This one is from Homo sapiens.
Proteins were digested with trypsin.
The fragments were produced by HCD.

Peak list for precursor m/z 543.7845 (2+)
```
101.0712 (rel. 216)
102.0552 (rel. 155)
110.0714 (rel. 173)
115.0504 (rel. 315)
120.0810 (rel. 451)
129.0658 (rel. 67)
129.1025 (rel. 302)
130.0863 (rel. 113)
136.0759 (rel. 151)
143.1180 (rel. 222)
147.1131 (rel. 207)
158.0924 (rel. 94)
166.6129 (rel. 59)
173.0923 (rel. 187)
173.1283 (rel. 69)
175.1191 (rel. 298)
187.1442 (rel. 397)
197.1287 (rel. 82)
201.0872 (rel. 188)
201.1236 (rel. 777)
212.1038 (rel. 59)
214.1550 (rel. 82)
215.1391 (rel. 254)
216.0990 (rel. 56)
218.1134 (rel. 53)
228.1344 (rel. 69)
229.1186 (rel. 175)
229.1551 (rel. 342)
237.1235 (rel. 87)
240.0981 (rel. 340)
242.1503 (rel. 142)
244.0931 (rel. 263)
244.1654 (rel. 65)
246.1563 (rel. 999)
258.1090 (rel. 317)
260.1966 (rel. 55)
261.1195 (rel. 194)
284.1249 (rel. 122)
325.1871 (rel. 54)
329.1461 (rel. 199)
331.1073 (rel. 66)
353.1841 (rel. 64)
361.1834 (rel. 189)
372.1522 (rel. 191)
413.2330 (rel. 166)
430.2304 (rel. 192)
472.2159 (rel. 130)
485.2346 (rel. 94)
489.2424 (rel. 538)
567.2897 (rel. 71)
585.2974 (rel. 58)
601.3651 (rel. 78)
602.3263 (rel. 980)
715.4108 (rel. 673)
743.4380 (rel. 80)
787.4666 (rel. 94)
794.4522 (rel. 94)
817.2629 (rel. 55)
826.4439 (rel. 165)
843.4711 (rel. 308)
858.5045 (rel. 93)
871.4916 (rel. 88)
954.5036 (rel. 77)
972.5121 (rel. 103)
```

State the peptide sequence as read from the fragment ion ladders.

The 2+ precursor ion, m/z 543.7845, has neutral mass 1085.554 Da.

y ladder, read from the C-terminal end, beginning with water plus a proton (19.018):
y1 175.1191: +156.1013 = R
y2 246.1563: +71.0372 = A
y3 361.1834: +115.0271 = D
y4 489.2424: +128.0590 = Q
y5 602.3263: +113.0839 = L/I
y6 715.4108: +113.0845 = L/I
y7 843.4711: +128.0603 = Q
y8 972.5121: +129.0410 = E
Step from the last y ion to MH+: 114.05 = a gap consistent with N, or G + G

b ladder as read from the N-terminus, with a proton (1.007) as the base:
b ion 115.0504: +114.0431 = a gap consistent with N, or G + G
b ion 244.0931: +129.0427 = E
b ion 372.1522: +128.0591 = Q
b ion 485.2346: +113.0824 = L/I

Together the steps give <114.0431>EQLLQDAR, with each open stretch written as its mass. L is written for L/I.

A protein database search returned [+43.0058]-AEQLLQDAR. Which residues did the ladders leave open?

[+43.0058]-A accounts for the 114.0431 gap (calc. 114.043).
Its calculated mass is 1085.547 Da, and the precursor gives 1085.554.

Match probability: 99%
Fragment matches: 101.0712: imm(Q) | 102.0552: imm(E) | 115.0504: b1 | 158.0924: y1-NH3 | 175.1191: y1 | 214.1550: internal QL-CO | 216.0990: a2 | 240.0981: internal EQ-H2O | 242.1503: internal QL | 244.0931: b2 | 246.1563: y2 | 258.1090: internal EQ | 361.1834: y3 | 372.1522: b3 | 413.2330: y7-H2O²⁺ | 472.2159: y4-NH3 | 485.2346: b4 | 489.2424: y4 | 585.2974: y5-NH3 | 602.3263: y5 | 715.4108: y6 | 826.4439: y7-NH3 | 843.4711: y7 | 954.5036: y8-H2O | 972.5121: y8